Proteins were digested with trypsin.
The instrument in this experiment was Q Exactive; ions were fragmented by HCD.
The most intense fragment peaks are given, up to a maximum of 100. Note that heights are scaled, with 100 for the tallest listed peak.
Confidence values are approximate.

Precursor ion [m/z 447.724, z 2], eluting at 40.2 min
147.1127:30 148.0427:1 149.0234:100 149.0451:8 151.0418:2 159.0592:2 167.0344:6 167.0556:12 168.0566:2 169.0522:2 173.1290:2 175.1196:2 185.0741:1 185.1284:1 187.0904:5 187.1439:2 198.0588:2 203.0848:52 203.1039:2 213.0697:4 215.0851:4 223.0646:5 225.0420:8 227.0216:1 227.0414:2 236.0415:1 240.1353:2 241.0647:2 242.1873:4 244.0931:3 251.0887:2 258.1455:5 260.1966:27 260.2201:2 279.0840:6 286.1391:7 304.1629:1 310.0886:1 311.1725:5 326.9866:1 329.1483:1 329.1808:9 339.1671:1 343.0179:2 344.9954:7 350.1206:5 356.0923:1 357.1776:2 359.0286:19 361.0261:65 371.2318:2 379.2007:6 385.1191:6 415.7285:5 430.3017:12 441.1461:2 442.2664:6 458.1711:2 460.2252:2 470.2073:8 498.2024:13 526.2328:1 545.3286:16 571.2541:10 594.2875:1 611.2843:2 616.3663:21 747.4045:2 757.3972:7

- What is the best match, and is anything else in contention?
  {"M(ox)MAN(deam)GILK": 0.98}

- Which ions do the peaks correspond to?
  147.11 -> y1; 260.20 -> y2; 430.30 -> y4; 545.33 -> y5; 616.37 -> y6; 747.40 -> y7; 279.08 -> b2; 350.12 -> b3; 242.19 -> y2-H2O; 215.09 -> b2-CH4SO; 458.17 -> b5-CH4SO; 571.25 -> b6-CH4SO; 251.09 -> a2; 415.73 -> p-CH4SO 2+; 244.09 -> internal AN(deam)G; 286.14 -> internal N(deam)GI; 357.18 -> internal AN(deam)GI

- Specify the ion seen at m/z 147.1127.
  The signal at m/z 147.1127 corresponds to y1, namely the last residue (K), charge 1+.

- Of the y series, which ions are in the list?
  y1, y2, y4, y5, y6 and y7.